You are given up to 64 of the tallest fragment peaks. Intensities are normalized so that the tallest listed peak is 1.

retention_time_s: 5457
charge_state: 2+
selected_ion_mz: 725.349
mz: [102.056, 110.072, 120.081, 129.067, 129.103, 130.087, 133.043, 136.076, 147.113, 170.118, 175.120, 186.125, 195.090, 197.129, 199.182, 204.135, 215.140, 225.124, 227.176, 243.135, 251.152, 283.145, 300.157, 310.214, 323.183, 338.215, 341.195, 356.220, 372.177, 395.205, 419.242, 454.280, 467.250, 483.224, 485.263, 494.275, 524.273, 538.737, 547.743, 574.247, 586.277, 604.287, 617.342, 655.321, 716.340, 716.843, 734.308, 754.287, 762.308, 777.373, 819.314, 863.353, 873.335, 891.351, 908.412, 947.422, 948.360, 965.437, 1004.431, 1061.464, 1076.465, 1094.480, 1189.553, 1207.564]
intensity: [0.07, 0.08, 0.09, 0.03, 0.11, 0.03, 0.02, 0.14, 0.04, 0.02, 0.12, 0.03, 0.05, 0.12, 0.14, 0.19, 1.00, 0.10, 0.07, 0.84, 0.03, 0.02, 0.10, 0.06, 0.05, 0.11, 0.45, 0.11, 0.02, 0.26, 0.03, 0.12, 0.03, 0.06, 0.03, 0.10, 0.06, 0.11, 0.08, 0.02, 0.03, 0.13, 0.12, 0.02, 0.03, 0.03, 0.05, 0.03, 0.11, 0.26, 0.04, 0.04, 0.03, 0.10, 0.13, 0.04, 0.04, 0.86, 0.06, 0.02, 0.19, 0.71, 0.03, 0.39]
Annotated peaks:
ion	m/z
a1	102.056
immonium H	110.072
y1-18	129.103
y1-17	130.087
immonium C(cam)	133.043
immonium Y	136.076
y1	147.113
y2-18	186.125
internal HG	195.090
internal II-28	199.182
y2	204.135
a2	215.140
b2-18	225.124
internal II	227.176
b2	243.135
internal LH	251.152
internal IEG	300.157
y3-18	323.183
y3	341.195
b3	356.220
y4	454.280
b4-18	467.250
y8^2	483.224
b4	485.263
b5-18	524.273
y9-18^2	538.737
y9^2	547.743
internal C(cam)YLH	574.247
y10^2	604.287
y5	617.342
b6-18	655.321
precursor-18^2	716.340
precursor-17^2	716.843
y6	777.373
y7	908.412
y8	965.437
y9-18	1076.465
y9	1094.480
y10-18	1189.553
y10	1207.564
Top hit: EIIEGMC(cam)YLHGK
Confidence in the match: near certain, 99%
Theoretical neutral mass: 1448.6792 Da
Matched intensity: 82%
Backbone bonds with an ion: 10 of 11
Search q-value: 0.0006
From protein: Receptor-interacting serine/threonine-protein kinase 1 (RIPK1, Q13546)
Protein positions: 121-132
Protein's organism: Homo sapiens
Neutral mass: 1448.683 Da
Specificity: one end was not made by the enzyme
Order not shown by the fragments: E1-I2

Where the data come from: Sample: Homo sapiens. Recorded for this sample: strain: HEK293T; material: cells; genotype: overexpression of Flag-tagged human RIPK1; treatment: anti-Flag pull-down of Flag-RIPK1; extract: anti-Flag immunoprecipitate, in-gel tryptic digest. Proteins were digested with trypsin. Instrument: Orbitrap Fusion (fragmentation by HCD).